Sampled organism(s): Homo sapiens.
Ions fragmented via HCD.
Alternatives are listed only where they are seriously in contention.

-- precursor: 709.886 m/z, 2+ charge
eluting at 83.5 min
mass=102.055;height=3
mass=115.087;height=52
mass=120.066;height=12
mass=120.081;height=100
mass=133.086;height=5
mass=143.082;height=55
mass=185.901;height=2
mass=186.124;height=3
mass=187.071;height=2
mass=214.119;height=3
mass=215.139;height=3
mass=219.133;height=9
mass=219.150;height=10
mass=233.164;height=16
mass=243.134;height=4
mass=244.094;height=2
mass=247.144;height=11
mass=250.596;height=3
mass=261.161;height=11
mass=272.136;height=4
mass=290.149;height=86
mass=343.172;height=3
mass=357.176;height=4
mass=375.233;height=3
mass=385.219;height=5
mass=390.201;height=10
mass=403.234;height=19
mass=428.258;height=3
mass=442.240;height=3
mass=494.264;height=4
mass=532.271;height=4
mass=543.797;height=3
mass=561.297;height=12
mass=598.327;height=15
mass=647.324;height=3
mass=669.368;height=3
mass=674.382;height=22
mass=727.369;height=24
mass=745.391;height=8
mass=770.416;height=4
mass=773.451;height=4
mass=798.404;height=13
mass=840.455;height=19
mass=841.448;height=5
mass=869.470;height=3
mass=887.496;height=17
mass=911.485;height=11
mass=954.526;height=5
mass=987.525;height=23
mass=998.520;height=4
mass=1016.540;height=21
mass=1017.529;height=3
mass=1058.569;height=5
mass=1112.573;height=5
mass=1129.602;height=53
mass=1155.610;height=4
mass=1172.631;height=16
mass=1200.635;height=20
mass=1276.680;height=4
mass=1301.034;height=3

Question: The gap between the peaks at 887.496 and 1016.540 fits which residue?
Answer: Gap 129.044: glutamate (E), residue mass 129.043.

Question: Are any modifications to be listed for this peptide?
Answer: Yep: carbamylation on the N-terminus.

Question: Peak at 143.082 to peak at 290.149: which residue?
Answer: The two peaks differ by 147.067; this matches phenylalanine (F), residue mass 147.068.

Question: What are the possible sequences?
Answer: (carb)-VFLENVIRDAVT
Confidence in the match: 99%
Also possible: -

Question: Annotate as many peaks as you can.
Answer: 102.055: y1-18; 115.087: a1; 120.066: y1; 120.081: immonium F; 143.082: b1; 186.124: internal NV-28; 187.071: internal DA; 214.119: internal NV; 215.139: internal LE-28; 219.133: y2; 233.164: internal FL-28; 243.134: internal LE; 244.094: internal EN; 261.161: internal FL; 272.136: b2-18; 290.149: b2; 343.172: internal RDA; 357.176: internal LEN; 375.233: a3; 385.219: b3-18; 390.201: internal FLE; 403.234: b3; 442.240: internal RDAV; 532.271: b4; 561.297: y5; 674.382: y6; 727.369: b6-18; 745.391: b6; 773.451: y7; 840.455: b7-18; 841.448: b7-17; 869.470: y8-18; 887.496: y8; 998.520: y9-18; 1016.540: y9; 1112.573: b9-17; 1129.602: b9; 1200.635: b10; 1276.680: y11

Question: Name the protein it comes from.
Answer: Histone H4 (H4C1, P62805), residues 61 to 72.

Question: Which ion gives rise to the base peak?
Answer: The ion immonium F gives the peak at m/z 120.081; it corresponds to the immonium ion of phenylalanine.